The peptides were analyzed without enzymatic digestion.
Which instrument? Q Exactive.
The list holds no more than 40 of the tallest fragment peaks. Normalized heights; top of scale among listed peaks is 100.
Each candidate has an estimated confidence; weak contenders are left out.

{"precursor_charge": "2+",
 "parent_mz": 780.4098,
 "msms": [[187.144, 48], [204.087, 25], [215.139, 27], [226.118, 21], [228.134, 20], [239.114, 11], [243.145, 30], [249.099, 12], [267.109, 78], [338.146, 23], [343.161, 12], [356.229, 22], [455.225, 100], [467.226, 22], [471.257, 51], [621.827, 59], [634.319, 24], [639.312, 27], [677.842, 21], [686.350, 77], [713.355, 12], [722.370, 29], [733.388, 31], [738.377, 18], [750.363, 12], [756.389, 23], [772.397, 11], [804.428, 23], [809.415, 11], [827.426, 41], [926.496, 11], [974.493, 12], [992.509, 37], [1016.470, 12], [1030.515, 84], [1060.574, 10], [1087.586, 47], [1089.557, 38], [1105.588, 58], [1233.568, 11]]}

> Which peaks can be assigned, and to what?
455.23 y4, 756.39 y7, 827.43 y8, 926.50 y9, 1089.56 y10, 243.15 b2, 356.23 b3, 471.26 b4, 634.32 b5, 733.39 b6, 804.43 b7, 992.51 b9, 1105.59 b10, 621.83 b11²⁺, 686.35 b12²⁺, 738.38 y7-H2O, 809.42 y8-H2O, 226.12 b2-NH3, 974.49 b9-H2O, 1087.59 b10-H2O, 677.84 b12-NH3²⁺, 713.36 b13-NH3²⁺, 228.13 int(NL), 239.11 int(HE-CO), 249.10 int(HE-H2O), 267.11 int(HE), 338.15 int(HEA), 343.16 int(NLD), 467.23 int(SIHE)

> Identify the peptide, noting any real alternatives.
* KNLDYVATSIHEAV (0.99)